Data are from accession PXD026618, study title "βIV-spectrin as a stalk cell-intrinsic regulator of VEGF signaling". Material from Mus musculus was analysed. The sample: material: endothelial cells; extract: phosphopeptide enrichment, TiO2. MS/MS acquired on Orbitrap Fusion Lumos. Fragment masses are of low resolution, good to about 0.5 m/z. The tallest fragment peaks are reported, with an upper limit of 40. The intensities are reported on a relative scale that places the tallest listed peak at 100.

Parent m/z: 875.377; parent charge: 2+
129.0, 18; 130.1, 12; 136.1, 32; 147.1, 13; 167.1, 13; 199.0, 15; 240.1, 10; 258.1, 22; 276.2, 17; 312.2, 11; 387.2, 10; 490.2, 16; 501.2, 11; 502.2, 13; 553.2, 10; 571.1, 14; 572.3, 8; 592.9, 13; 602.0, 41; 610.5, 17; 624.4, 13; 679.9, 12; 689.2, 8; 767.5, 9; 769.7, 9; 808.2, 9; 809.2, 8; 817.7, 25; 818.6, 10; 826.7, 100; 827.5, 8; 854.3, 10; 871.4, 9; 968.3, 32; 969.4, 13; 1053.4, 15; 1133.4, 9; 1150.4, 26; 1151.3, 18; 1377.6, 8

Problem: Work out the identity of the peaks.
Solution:
  147.1 y1 +K
  502.2 y4 +PEE
  490.2 b4
  767.5 b6 +YN
  854.3 b7 +S
  968.3 b8 +N
  258.1 y2-H2O
  387.2 y3-H2O
  1150.4 b10-H3PO4
  624.4 b11-H3PO4++
  129.0 y1-H2O or a1
  276.2 y2 or a2
  826.7 prec-H3PO4++
  136.1 imm Y
  969.4 b8 isotope
  1151.3 b10-H3PO4 isotope

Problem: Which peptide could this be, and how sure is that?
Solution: RFGEYNSNIS(+79.97)PEEK (prob. 95%)